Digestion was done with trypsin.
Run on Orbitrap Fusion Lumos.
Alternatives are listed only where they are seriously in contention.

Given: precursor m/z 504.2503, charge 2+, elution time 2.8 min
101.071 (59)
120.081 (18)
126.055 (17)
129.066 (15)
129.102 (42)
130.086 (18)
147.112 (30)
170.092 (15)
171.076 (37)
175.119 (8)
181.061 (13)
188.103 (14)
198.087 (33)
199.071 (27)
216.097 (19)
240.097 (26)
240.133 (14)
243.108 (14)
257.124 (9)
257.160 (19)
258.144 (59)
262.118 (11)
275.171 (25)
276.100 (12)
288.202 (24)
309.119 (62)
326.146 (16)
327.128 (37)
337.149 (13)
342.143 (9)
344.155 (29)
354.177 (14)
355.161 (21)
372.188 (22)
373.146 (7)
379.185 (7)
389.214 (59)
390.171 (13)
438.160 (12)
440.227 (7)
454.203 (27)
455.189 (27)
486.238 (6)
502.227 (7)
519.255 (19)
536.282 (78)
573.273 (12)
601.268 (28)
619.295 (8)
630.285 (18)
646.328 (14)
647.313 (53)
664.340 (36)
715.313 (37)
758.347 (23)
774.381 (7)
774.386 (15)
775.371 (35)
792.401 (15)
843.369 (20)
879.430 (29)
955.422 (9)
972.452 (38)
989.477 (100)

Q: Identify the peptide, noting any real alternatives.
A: QSQQFNQK - 0.99

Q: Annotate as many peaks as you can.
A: 101.071 a1, 120.081 Imm-F, 129.102 y1-18, 130.086 y1-17, 147.112 y1, 188.103 a2, 198.087 b2-18, 199.071 b2-17, 216.097 b2, 243.108 int(NQ), 257.124 int(QQ), 257.160 y2-18, 258.144 y2-17, 262.118 int(FN), 275.171 y2, 326.146 b3-18, 327.128 b3-17, 344.155 b3, 372.188 y3-17, 389.214 y3, 454.203 b4-18, 455.189 b4-17, 519.255 y4-17, 536.282 y4, 601.268 b5-18, 647.313 y5-17, 664.340 y5, 715.313 b6-18, 775.371 y6-17, 792.401 y6, 843.369 b7-18, 879.430 y7

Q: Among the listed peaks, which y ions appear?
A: y1, y2, y3, y4, y5, y6 and y7.

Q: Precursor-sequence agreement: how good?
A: A theoretical m/z of 504.2489 puts the error at +2.8 ppm.

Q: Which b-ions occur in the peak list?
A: b2 and b3.